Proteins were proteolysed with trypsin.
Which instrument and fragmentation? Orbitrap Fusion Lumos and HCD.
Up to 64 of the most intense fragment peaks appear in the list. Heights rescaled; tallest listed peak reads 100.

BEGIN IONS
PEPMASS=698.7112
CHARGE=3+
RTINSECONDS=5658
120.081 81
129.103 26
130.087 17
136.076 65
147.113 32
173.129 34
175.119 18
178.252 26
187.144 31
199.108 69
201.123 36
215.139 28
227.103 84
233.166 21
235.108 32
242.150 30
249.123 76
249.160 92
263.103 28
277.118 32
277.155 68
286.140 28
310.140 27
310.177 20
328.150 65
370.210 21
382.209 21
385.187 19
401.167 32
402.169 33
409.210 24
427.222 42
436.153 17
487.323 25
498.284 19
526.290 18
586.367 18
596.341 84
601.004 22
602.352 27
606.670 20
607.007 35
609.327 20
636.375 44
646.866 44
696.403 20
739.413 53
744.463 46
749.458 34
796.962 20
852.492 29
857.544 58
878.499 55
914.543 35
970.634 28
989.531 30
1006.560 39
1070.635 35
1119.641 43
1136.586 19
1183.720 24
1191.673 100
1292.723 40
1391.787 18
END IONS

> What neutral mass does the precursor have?
2093.112 Da, i.e. (m/z − 1.00728) × 3.

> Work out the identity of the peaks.
120.08: Imm-F
129.10: y(1)-18
130.09: y(1)-17
147.11: y(1)
249.12: a(2)
277.12: b(2)
310.14: internal PET-18
328.15: internal PET
370.21: y(7)^2
427.22: internal PETV
487.32: y(5)
526.29: internal PETVV
596.34: y(11)^2
602.35: y(6)
606.67: y(17)^3
607.01: y(17)^3 iso1
646.87: y(12)^2
696.40: y(13)^2
739.41: y(7)
852.49: y(8)
1191.67: y(11)
1292.72: y(12)
1391.79: y(13)

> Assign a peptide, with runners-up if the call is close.
FEPETVVTPELLHDAGLVK (0.99)
Likely also present: LGANAILGVSLAVAK/2 at m/z 698.93, with b(3) 242.15, y(8) 744.46, y(9) 857.54, y(10) 970.63